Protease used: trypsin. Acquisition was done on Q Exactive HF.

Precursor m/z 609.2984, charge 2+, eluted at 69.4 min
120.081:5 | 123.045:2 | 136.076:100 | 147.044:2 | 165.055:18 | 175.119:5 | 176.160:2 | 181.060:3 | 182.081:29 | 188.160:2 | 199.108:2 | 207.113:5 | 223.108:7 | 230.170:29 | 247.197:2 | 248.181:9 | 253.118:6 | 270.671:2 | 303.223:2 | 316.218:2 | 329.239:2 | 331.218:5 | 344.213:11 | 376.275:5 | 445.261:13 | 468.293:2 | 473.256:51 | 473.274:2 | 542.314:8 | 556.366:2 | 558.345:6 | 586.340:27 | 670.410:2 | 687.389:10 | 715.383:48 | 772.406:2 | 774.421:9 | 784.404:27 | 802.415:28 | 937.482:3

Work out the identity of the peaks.
- 182.081: y1
- 253.118: y2
- 344.213: b1
- 473.256: b2
- 586.340: b3
- 715.383: b4
- 802.415: b5
- 784.404: b5-H2O
- 316.218: a1
- 445.261: a2
- 558.345: a3
- 687.389: a4
- 774.421: a5
- 136.076: imm. Y
- 230.170: intact tag

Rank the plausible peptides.
1. [+229.1629]-NELESYAY [firm]

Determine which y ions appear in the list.
y1 and y2.

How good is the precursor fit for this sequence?
From the calculated m/z, 609.2980, an error of +0.6 ppm follows.

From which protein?
Endoplasmic reticulum chaperone BiP (Hspa5, P20029), residues 564 to 571.

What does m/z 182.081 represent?
m/z 182.081 corresponds to y1, i.e. the last residue (Y), charge 1+.